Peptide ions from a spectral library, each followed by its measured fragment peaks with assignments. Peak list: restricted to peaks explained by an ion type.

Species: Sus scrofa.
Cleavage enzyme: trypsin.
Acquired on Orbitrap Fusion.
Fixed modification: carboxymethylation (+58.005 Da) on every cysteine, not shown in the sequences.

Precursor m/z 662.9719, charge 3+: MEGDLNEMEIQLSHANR
-----
* (175.119) 7 <y1+>
* (226.082) 5 <int. NE-H2O>
* (233.095) 86 <a2+>
* (244.093) 9 <int. NE>
* (261.090) 66 <b2+>
* (284.087) 6 <int. EGD-H2O>
* (289.162) 15 <y2+>
* (302.098) 11 <int. EGD>
* (318.112) 10 <b3+>
* (357.178) 6 <int. LNE>
* (360.199) 24 <y3+>
* (375.133) 6 <int. NEM>
* (404.710) 5 <y7-NH3++>
* (433.139) 18 <b4+>
* (469.763) 12 <y8++>
* (497.258) 32 <y4+>
* (504.176) 9 <int. NEME>
* (534.284) 8 <y9++>
* (584.290) 76 <y5+>
* (599.804) 19 <y10++>
* (643.242) 6 <b6-NH3+>
* (655.320) 9 <y11-H2O++>
* (655.822) 10 <y11-H2O++ M+1>
* (660.264) 10 <b6+>
* (697.375) 57 <y6+>
* (712.836) 8 <y12-NH3++>
* (713.335) 9 <y12-NH3++ M+1>
* (721.347) 42 <y12++>
* (769.379) 6 <y13-NH3++>
* (771.300) 6 <b7-H2O+>
* (772.286) 10 <b7-NH3+>
* (777.890) 31 <y13++>
* (789.307) 14 <b7+>
* (808.411) 12 <y7-NH3+>
* (825.433) 84 <y7+>
* (835.403) 14 <y14++>
* (854.906) 8 <y15-H2O++>
* (855.403) 24 <y15-NH3++>
* (863.912) 100 <y15++>
* (919.424) 11 <y16-H2O++>
* (919.928) 19 <y16-NH3++>
* (928.434) 39 <y16++>
* (938.517) 51 <y8+>
* (1067.559) 48 <y9+>
* (1198.598) 37 <y10+>
* (1327.641) 16 <y11+>
* (1441.673) 7 <y12+>
-----
P(correct): 99%

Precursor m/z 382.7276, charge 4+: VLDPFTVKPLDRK
-----
* (129.102) 48 <y1-H2O+>
* (185.164) 25 <a2+>
* (303.213) 9 <y2+>
* (314.693) 20 <y5++>
* (378.740) 11 <y6++>
* (400.908) 15 <y10+++>
* (478.798) 15 <y8++>
* (531.327) 9 <y4+>
* (552.333) 23 <y9++>
* (600.860) 14 <y10++>
* (628.378) 100 <y5+>
* (756.474) 19 <y6+>
* (855.544) 9 <y7+>
* (956.589) 9 <y8+>
-----
P(correct): 99%